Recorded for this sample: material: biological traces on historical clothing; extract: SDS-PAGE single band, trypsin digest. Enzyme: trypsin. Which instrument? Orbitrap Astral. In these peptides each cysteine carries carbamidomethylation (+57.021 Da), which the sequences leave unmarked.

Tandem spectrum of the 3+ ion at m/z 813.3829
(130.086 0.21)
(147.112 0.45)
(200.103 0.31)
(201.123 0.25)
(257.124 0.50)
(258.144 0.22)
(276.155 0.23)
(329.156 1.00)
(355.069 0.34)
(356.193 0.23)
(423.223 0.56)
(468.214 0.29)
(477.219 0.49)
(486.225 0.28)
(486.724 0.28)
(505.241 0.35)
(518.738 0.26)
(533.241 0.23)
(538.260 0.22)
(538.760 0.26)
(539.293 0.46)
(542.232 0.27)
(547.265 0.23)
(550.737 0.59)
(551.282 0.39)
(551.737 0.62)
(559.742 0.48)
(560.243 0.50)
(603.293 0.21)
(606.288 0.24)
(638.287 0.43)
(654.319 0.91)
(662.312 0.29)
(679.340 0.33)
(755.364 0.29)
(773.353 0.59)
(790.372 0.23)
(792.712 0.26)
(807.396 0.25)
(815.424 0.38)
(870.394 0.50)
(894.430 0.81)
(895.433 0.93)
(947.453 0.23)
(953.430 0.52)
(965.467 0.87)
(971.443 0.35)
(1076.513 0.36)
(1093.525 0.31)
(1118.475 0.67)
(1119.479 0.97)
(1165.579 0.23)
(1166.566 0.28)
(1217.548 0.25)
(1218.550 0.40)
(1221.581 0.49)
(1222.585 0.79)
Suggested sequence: RGDPLDTDTM(+15.99)VGAQASQQQFEK
Estimated probability: 0.99
Molecular formula: C100H160N30O39S | Theoretical neutral mass: 2437.1180 Da | Bond coverage: 17 of 21 | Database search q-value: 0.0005 | Precursor neutral mass: 2437.127 Da | Stretches of unproven order: R1-D3, P4-L5, G12-A13
Fragment ions: b3 329.16, y7 M+1 895.43, b6 654.32, y8 965.47, y7 894.43, b10 1118.48, b10-H2O++ 550.74, y3 423.22, b9-H2O 953.43, b8 870.39, internal QQ 257.12, b10++ M+1 560.24, y11 1221.58, b9-H2O++ 477.22, b10++ 559.74, b5 539.29, y1 147.11, y4 551.28, b9 971.44, y5 679.34, internal AQ 200.10, y9 1093.53, b7 755.36, y5-NH3 662.31, b9++ M+1 486.72, b9++ 486.23, y9-H2O++ M+1 538.76, y6 807.40, b11 1217.55, internal VGAQ 356.19, y8-H2O 947.45, y2 276.16, y9++ 547.27, y6-NH3 790.37, y2-H2O 258.14, y9-H2O++ 538.26, y1-NH3 130.09